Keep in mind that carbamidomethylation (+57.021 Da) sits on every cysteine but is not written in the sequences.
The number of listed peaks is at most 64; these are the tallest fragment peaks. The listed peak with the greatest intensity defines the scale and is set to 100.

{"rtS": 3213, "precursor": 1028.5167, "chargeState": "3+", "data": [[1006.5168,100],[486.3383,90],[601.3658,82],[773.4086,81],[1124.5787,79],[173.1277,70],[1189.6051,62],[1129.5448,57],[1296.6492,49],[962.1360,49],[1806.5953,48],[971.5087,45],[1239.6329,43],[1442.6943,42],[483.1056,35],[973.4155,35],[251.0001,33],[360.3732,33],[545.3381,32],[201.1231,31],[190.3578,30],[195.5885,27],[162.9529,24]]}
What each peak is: 486.3383 is y4+ | 601.3658 is y5+ | 773.4086 is y7+ | 1129.5448 is y11+ | 1006.5168 is y20++ | 1124.5787 is y22++ | 201.1231 is b2+ | 973.4155 is b8+ | 173.1277 is a2+
Likeliest peptide: SIYEDVEHVALVRGEISGPGSDGDDVLVR
Chance of being right: 90%
Close rivals: none close
PTMs: none; Chemical formula: C132H211N37O48; Monoisotopic mass: 3082.5207 Da; Backbone bonds with an ion: 8 of 28; From protein: Riboflavin biosynthesis protein RibBA (ribAB, I7GAE8); Organism: Mycolicibacterium smegmatis; Observed mass: 3082.528 Da; Order not shown by the fragments: S1-I2, Y3-E7, A10-G18, P19-D22, G23-D24, V26-R29

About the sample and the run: The biological material was derived from Mycolicibacterium smegmatis. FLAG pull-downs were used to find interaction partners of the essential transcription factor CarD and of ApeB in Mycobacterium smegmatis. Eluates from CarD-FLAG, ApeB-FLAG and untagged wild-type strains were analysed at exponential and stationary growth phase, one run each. Sample details: material: cells; genotype: wild type (untagged); time: stationary phase (24 h); medium: Middlebrook 7H9 with 0.2% glycerol and 0.05% Tween 80; extract: anti-FLAG immunoprecipitation eluate. Proteolysis was carried out with trypsin. The fragmentation method was HCD, and the measurements were made on Orbitrap Fusion Lumos.